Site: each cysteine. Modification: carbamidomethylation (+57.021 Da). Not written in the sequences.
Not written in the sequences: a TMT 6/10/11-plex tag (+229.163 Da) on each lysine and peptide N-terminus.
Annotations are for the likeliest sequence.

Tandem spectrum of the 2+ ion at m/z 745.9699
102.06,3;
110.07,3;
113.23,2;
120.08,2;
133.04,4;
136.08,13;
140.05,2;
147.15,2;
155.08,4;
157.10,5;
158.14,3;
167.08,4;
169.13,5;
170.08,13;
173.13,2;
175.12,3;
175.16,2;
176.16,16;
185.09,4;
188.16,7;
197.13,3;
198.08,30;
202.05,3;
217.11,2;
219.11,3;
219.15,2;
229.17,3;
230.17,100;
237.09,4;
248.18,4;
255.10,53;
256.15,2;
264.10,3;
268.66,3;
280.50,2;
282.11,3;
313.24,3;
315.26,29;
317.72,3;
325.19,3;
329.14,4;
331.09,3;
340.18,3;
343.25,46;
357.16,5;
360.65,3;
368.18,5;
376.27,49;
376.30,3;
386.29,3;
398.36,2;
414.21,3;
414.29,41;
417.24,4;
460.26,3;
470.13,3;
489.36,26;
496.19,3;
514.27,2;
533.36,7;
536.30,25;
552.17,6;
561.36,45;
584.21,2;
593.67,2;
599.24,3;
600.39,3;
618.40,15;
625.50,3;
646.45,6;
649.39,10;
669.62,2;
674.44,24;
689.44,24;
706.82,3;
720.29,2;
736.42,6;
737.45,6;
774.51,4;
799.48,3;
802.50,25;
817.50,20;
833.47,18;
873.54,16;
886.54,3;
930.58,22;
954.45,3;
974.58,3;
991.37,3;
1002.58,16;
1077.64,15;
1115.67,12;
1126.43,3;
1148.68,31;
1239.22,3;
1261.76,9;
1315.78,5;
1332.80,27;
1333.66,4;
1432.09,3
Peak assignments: 376.27 y1, 489.36 y2, 618.40 y3, 689.44 y4, 817.50 y5, 930.58 y6, 1077.64 y7, 1148.68 y8, 343.25 b1, 414.29 b2, 561.36 b3, 674.44 b4, 802.50 b5, 873.54 b6, 1002.58 b7, 1115.67 b8, 600.39 y3-H2O, 799.48 y5-H2O, 315.26 a1, 386.29 a2, 533.36 a3, 646.45 a4, 774.51 a5, 974.58 a7, 737.45 parent-NH3++, 219.11 internal AF, 329.14 internal QAE, 460.26 internal AFLQ, 102.06 Imm-E, 120.08 Imm-F, 230.17 tag ion
Possible identities:
#1 IAFLQAELK (almost certain)
Theoretical neutral mass: 1489.9274 Da
Intensity explained: 60%
Bonds covered: 8 of 8
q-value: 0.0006
Source protein: Uncharacterized protein (NEMVEDRAFT_v1g63023, A7RM94)
Residues: 179-187
Protein's organism: Nematostella vectensis
Stretches of unproven order: none

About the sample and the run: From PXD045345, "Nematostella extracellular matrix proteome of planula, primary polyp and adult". The sample was taken from Nematostella vectensis. Sample conditions: material: decellularized mesoglea (extracellular matrix). Protein digestion was performed with trypsin. What were the spectra measured on? Q Exactive.